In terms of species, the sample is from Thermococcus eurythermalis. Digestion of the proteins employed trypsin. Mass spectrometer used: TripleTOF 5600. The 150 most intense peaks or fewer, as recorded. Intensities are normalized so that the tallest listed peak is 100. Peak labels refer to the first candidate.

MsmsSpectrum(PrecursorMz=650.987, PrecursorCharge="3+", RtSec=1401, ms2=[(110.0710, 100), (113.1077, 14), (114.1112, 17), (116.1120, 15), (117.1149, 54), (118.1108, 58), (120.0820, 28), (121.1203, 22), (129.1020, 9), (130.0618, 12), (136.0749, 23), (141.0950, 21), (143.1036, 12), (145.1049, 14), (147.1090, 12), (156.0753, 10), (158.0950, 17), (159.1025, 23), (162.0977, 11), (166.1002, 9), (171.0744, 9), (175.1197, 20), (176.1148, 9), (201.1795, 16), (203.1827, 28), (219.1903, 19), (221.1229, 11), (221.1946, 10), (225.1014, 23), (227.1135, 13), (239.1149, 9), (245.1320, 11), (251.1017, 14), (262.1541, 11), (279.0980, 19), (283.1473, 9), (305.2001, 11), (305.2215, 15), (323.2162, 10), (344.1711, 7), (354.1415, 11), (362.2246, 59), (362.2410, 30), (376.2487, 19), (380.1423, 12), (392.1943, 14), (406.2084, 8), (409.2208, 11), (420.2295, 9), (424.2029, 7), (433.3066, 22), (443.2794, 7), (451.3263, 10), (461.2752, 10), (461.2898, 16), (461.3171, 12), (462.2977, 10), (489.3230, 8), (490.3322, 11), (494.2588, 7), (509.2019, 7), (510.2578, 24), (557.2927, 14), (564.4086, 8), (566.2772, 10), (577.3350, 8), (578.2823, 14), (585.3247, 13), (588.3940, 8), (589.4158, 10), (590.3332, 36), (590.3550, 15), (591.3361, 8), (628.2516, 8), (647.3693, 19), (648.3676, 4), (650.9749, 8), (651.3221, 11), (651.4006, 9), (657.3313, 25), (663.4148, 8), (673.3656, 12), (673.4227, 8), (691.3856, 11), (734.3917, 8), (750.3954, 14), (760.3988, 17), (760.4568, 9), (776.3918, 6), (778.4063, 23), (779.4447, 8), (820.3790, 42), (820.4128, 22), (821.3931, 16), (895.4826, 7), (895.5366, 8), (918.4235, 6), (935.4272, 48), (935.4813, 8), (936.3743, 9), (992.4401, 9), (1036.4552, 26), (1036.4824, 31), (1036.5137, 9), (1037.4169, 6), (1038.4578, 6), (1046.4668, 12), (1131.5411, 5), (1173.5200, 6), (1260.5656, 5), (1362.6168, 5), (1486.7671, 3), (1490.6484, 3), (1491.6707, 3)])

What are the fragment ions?
175.12 = y(1) +R; 262.15 = y(2) +S; 409.22 = y(3) +F; 510.26 = y(4) +T; 657.33 = y(5) +F; 820.41 = y(6) +Y; 935.43 = y(7) +D; 1036.48 = y(8) +T; 1173.52 = y(9) +H; 1260.57 = y(10) +S; 1490.65 = y(12) +ET; 362.24 = b(1) +[+304.2054]-G; 461.29 = b(2) +V; 590.36 = b(3) +E; 691.39 = b(4) +T; 778.41 = b(5) +S; 1131.54 = b(8) +HTD; 566.28 = b(8)^2; 158.10 = y(1)-17; 245.13 = y(2)-17; 392.19 = y(3)-17; 918.42 = y(7)-17; 578.28 = y(9)-18^2; 443.28 = b(2)-18; 673.37 = b(4)-18; 760.40 = b(5)-18; 557.29 = b(8)-18^2; 433.31 = a(2); 354.14 = int(HTD); 380.14 = int(TDY); 110.07 = H immonium; 136.07 = Y immonium; 113.11 = reporter; 114.11 = reporter; 116.11 = reporter; 117.11 = reporter; 118.11 = reporter; 121.12 = reporter; 462.30 = b(2) iso1; 1491.67 = y(12) iso1

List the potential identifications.
[+304.2054]-GVETSHTDYFTFSR 0.99

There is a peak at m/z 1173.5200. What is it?
It is y(9) at m/z 1173.5200: the last 9 residues (HTDYFTFSR), charge 1+.